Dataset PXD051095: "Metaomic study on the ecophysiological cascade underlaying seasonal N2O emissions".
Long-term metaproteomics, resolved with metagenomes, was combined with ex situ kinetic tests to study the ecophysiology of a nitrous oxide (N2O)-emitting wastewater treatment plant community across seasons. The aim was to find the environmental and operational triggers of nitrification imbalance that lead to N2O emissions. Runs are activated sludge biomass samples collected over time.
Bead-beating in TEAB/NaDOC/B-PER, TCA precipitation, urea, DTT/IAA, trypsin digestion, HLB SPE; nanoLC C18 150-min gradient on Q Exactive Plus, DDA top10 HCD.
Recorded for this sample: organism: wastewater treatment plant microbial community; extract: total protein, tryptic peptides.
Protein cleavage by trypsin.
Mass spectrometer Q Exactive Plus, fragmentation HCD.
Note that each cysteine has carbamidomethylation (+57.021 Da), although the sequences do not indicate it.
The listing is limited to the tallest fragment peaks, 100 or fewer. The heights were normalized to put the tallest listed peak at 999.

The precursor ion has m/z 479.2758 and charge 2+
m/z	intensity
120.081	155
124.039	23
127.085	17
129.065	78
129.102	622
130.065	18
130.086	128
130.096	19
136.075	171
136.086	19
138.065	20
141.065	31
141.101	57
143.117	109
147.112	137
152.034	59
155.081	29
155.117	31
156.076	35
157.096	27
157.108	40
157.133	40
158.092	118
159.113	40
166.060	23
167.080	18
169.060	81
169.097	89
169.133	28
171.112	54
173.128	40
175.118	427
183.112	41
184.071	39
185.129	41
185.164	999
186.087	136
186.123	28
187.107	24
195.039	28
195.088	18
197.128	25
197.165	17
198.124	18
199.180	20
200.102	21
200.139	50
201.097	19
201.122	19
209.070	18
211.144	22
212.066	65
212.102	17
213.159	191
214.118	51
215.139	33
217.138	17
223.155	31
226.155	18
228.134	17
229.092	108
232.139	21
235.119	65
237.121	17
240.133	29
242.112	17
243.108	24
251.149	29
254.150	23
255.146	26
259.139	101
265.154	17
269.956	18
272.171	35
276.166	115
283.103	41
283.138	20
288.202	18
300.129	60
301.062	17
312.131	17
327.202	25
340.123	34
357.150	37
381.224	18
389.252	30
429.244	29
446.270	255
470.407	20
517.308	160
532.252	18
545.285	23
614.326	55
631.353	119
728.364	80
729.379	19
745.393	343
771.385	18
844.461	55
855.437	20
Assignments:
175.118	y1
276.166	y2
389.252	y3
446.270	y4
517.308	y5
631.353	y6
745.393	y7
844.461	y8
213.159	b2
327.202	b3
157.108	y1-H2O
158.092	y1-NH3
259.139	y2-NH3
429.244	y4-NH3
614.326	y6-NH3
728.364	y7-NH3
185.164	a2
129.065	internal-AG
143.117	internal-GI-CO
171.112	internal-GI
186.087	internal-NA
186.123	internal-VN-CO
197.128	internal-IT-H2O
201.097	internal-NN-CO
214.118	internal-VN
215.139	internal-IT
229.092	internal-NN
243.108	internal-NAG
300.129	internal-NNA
357.150	internal-NNAG
Plausible peptides:
- LVNNAGITR | 99%
Chemical formula: C40H72N14O13 | Theoretical neutral mass: 956.5403 Da | Error: -3.4 ppm | Bond coverage: 8 of 8 | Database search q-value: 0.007 | Neutral mass: 956.537 Da | Cleavage: one end was not made by the enzyme